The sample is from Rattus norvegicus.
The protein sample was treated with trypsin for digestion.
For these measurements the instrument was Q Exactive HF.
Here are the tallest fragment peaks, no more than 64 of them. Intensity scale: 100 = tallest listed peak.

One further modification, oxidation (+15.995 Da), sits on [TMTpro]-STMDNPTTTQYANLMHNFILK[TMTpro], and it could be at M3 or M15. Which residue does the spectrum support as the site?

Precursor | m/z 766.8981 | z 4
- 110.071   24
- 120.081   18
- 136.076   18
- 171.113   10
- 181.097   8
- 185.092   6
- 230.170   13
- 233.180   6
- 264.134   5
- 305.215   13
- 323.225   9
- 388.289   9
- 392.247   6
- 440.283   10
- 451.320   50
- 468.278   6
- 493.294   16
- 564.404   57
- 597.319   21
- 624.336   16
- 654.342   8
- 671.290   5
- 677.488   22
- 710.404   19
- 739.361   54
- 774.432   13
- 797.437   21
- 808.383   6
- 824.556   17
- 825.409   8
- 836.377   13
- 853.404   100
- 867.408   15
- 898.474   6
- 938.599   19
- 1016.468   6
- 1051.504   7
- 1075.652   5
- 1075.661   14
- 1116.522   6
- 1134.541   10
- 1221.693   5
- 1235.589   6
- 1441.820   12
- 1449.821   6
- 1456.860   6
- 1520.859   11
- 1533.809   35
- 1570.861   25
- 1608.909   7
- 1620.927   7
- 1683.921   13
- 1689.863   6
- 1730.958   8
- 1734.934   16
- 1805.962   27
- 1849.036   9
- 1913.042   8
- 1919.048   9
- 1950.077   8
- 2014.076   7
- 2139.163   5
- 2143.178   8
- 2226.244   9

Checked against b3 at 624.336, b4 at 739.361 and b5 at 853.404: M15 fits, no fit for M3. Result: site M15, [TMTpro]-STMDNPTTTQYANLM[Oxidation]HNFILK[TMTpro].

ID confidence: 99%
Marked peaks: b5 at 853.404; y2 at 564.404; b4 at 739.361; y1 at 451.320; Imm-H at 110.071; y3 at 677.488; y5 at 938.599; Imm-Y at 136.076; Imm-F at 120.081; y4 at 824.556; b3 at 624.336; b2 at 493.294; y6 at 1075.661; tag ion at 305.215; b5-NH3 at 836.377; y11 at 1683.921; y10 at 1520.859; b8-H2O at 1134.541; y13-CH4SO at 1849.036; y13 at 1913.042; y14-CH4SO at 1950.077; a5 at 825.409; y14 at 2014.076; b7 at 1051.504; b1 at 392.247; b9-H2O at 1235.589; y10-CH4SO at 1456.860; y9 at 1449.821